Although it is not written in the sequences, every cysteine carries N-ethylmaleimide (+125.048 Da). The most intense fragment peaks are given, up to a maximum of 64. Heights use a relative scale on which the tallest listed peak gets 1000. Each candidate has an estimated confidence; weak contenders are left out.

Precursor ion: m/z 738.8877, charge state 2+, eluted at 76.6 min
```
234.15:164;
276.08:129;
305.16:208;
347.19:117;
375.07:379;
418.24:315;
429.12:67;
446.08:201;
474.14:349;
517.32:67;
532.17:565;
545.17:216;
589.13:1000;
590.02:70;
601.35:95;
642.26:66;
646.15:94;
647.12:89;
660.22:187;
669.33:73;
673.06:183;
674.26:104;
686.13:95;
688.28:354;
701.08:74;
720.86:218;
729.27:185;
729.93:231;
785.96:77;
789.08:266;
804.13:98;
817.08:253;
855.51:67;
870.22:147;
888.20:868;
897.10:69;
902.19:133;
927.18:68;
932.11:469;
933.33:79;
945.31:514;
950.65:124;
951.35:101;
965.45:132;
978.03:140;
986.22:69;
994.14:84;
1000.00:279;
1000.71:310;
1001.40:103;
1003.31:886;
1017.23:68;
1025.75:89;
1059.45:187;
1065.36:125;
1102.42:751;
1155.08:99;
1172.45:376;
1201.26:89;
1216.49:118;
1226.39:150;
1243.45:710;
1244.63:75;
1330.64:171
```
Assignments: 234.15 [y2 +SK]; 305.16 [y3 +A]; 418.24 [y4 +L]; 532.17 [y5 +N]; 589.13 [y6 +G]; 688.28 [y7 +V]; 1003.31 [y10 +ADE]; 1102.42 [y11 +V]; 601.35 [y12^2 +V]; 276.08 [b3 +GFA]; 375.07 [b4 +V]; 474.14 [b5 +V]; 545.17 [b6 +A]; 660.22 [b7 +D]; 888.20 [b9 +EV]; 945.31 [b10 +G]; 1059.45 [b11 +N]; 1172.45 [b12 +L]; 1243.45 [b13 +A]; 1330.64 [b14 +S]; 986.22 [y10-NH3]; 642.26 [b7-H2O]; 870.22 [b9-H2O]; 927.18 [b10-H2O]; 1226.39 [b13-NH3]; 446.08 [a5]; 517.32 [a6]; 729.93 [precursor-H2O^2]; 590.02 [y6 isotope]; 1244.63 [b13 isotope]
Sequences that fit:
#1 GFAVVADEVGNLASK	0.99
Error: -0.8 ppm
Cleavages seen: 12 of 14
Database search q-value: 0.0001
Precursor neutral mass: 1475.761 Da
Order taken from the database: G1-A3

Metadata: Digested with trypsin. Note that the data were acquired on Orbitrap Fusion Lumos with CID fragmentation. Fragment masses are of low resolution, good to about 0.5 m/z.